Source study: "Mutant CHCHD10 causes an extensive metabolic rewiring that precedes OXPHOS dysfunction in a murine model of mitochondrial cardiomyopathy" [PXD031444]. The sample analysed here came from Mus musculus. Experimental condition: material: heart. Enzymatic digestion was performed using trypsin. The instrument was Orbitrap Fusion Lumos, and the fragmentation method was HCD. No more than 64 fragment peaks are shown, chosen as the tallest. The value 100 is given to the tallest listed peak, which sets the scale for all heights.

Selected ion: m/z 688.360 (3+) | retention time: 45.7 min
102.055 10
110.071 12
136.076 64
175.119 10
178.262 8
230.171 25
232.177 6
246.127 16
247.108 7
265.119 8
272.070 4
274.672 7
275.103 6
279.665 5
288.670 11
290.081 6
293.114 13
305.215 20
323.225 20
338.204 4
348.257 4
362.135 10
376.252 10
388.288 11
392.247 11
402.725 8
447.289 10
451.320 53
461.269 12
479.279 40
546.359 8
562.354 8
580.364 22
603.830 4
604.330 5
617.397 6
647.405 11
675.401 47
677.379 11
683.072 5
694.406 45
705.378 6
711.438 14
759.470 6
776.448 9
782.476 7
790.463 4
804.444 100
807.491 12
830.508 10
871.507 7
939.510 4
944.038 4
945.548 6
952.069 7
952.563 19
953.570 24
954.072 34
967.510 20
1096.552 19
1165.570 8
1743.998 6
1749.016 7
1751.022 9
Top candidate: (tmtpro)-SSPVEYEC(cam)INEK(tmtpro) (firm)
Molecular formula: C77[13C]14H145N17[15N]4O30S
Calculated monoisotopic mass: 2062.0538 Da
Cleavages seen: 10 of 11
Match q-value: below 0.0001
Organism: Mus musculus
Peak identities: 804.444 b5, 136.076 imm(Y), 451.320 y1, 675.401 b4, 694.406 y3, 479.279 b2, 580.364 y2, 967.510 b6, 305.215 tag ion, 1096.552 b7, 293.114 internal EY, 461.269 b2-H2O, 807.491 y4, 677.379 y3-NH3, 392.247 b1, 647.405 a4, 102.055 imm(E), 776.448 a5, 265.119 internal EY-CO, 562.354 y2-H2O, 275.103 internal EY-H2O, 290.081 internal EC(cam), 790.463 y4-NH3, 939.510 a6, 272.070 internal EC(cam)-H2O